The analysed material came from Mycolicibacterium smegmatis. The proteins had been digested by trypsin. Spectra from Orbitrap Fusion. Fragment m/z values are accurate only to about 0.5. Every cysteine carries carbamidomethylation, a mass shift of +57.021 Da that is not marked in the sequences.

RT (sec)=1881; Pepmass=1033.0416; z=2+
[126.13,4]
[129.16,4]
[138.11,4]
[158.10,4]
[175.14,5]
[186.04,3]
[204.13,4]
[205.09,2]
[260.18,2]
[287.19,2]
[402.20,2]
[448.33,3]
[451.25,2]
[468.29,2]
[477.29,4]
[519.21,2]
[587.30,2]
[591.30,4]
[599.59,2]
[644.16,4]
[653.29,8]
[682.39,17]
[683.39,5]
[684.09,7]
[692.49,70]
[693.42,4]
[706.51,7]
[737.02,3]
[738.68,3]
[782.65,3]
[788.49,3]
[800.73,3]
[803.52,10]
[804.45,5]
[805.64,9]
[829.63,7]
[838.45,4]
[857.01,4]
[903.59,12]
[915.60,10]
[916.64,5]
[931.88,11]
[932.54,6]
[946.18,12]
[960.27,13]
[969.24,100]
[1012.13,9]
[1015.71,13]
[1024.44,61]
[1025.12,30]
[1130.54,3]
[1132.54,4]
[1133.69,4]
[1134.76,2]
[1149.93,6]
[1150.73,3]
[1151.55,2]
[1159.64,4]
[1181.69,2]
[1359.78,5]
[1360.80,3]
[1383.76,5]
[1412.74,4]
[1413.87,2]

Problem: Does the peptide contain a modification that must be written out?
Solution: No, none.

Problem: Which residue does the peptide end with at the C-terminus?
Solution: Lysine, K.

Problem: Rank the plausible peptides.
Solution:
1) NAPLTRPRPGHADYAGMLK	firm, 99%

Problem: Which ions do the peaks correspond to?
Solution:
y1-H2O 129.16
a2 158.10
b2 186.04
y2 260.18
y4 448.33
y5 519.21
b6 653.29
y6 682.39
y6 isotope 683.39
b13++ 692.49
b17++ 903.59
b18++ 960.27
parent-H2O++ 1024.44
y11 1159.64
b13 1383.76
y13 1412.74
y13 isotope 1413.87

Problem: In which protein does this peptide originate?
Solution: Chorismate synthase (aroC, A0QWQ9), residues 104 to 122.

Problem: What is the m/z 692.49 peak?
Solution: Ion: b13++. m/z: 692.49. Corresponds to the first 13 residues (NAPLTRPRPGHAD), charge 2+.

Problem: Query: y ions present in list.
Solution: y2, y4, y5, y6, y11 and y13.

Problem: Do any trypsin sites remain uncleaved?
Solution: None were missed.